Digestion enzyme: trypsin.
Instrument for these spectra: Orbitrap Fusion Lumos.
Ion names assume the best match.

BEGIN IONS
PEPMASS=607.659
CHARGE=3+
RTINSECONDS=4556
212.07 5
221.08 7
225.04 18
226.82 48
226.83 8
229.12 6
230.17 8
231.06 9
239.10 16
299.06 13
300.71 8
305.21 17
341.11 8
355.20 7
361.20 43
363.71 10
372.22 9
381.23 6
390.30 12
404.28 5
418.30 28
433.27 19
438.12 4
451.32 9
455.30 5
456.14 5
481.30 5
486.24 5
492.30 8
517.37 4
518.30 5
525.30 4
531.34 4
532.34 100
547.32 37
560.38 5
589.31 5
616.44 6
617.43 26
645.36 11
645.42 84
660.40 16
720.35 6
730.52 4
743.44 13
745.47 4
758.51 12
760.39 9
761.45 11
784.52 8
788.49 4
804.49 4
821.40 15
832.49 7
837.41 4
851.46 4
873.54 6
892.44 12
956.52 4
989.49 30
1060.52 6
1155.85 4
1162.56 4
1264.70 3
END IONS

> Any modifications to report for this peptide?
Reportable modification: yes; a TMTpro tag on the N-terminus.

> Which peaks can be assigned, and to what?
305.21 (cleaved tag) | 361.20 (y2) | 433.27 (b1) | 486.24 (y8-18^2) | 547.32 (b2) | 589.31 (y4) | 660.40 (b3) | 720.35 (y5) | 743.44 (b4-18) | 761.45 (b4) | 804.49 (a5) | 821.40 (y6) | 832.49 (b5) | 892.44 (y7) | 989.49 (y8) | 1060.52 (y9)

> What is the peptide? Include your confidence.
[TMTpro]-QNLTAPATMIDWR
Match confidence: high